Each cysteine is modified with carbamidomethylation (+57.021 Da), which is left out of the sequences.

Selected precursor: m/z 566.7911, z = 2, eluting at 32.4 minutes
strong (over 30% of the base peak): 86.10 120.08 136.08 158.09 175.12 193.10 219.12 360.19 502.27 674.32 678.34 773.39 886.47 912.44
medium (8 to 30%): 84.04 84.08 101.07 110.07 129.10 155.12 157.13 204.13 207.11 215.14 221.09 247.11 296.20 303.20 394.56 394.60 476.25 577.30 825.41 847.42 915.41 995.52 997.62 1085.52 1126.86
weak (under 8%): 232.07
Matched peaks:
y1 +R: 175.12
y4 +VNN: 502.27
y6 +GD: 674.32
y7 +V: 773.39
y8 +L: 886.47
b2 +M[Oxidation]V: 247.11
b3 +L: 360.19
y1-NH3: 158.09
b3-CH4SO: 296.20
a2: 219.12
imm. L/I: 86.10
Assignment: M[Oxidation]VLVGDVNNR
Match confidence: 0.99
Error: -2.6 ppm
Explained intensity: 48%
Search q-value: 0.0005
Taxon: Schistosoma mansoni

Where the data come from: The sample analysed here came from Schistosoma mansoni. The sample: material: esophageal fragment of adult worm; time: adult, 45 days after mouse infection. For digestion, trypsin was used. Analysis was carried out on Q Exactive HF.